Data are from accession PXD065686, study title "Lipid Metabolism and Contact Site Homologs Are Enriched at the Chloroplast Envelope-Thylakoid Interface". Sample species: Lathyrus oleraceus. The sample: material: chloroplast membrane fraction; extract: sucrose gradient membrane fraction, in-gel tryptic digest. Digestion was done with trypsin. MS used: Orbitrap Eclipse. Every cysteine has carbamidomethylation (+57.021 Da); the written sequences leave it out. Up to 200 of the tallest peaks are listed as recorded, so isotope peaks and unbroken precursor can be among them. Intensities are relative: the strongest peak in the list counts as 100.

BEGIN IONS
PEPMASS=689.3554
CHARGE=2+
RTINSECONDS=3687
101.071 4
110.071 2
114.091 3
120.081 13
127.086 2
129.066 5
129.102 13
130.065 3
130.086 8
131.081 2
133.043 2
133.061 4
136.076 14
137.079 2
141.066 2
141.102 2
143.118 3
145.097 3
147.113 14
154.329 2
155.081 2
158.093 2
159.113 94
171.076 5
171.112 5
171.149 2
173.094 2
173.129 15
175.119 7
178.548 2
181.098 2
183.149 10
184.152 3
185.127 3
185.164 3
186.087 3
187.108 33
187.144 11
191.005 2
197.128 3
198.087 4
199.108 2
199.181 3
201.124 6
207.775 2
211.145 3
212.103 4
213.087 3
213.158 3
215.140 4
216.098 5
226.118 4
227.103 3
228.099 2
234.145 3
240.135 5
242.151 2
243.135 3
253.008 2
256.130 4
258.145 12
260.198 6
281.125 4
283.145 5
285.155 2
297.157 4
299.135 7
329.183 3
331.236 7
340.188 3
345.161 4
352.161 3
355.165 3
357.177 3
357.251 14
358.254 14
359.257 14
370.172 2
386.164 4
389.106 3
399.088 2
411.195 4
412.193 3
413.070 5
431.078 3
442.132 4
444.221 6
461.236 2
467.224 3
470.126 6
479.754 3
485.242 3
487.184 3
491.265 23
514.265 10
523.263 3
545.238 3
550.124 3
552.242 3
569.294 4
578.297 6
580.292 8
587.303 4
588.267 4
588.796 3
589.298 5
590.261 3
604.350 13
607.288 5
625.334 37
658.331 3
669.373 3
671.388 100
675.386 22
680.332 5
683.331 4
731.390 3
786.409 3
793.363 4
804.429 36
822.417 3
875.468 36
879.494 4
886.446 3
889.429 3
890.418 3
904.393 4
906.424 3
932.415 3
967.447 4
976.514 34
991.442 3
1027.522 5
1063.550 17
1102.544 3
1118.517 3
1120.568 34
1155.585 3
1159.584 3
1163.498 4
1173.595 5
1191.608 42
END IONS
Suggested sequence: SVAGSTAEALCALK
Confidence: very high, 99%
Other contenders: -
Explained intensity: 47%; Backbone bonds with an ion: 12 of 13; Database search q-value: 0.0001; Protein match: FAD-binding FR-type domain-containing protein (KIW84_065957, A0A9D5AAH0); Location: 133-146; Neutral mass: 1376.696 Da
Fragment assignments: 147.11 -> y(1), 260.20 -> y(2), 331.24 -> y(3), 491.27 -> y(4), 604.35 -> y(5), 675.39 -> y(6), 804.43 -> y(7), 875.47 -> y(8), 976.51 -> y(9), 1063.55 -> y(10), 1120.57 -> y(11), 1191.61 -> y(12), 187.11 -> b(2), 258.15 -> b(3), 1118.52 -> b(12), 129.10 -> y(1)-H2O, 130.09 -> y(1)-NH3, 479.75 -> y(9)-H2O 2+, 1173.60 -> y(12)-H2O, 587.30 -> y(12)-H2O 2+, 240.14 -> b(3)-H2O, 297.16 -> b(4)-H2O, 485.24 -> b(6)-H2O, 159.11 -> a(2), 101.07 -> internal AG-CO, 129.07 -> internal AG, 143.12 -> internal VA-CO, 145.10 -> internal TA-CO, 155.08 -> internal TA-H2O, 171.11 -> internal VA, 173.09 -> internal TA, 185.13 -> internal AL, 198.09 -> internal AGS-H2O, 216.10 -> internal AGS, 345.16 -> internal ALC, 133.04 -> imm. C(cam)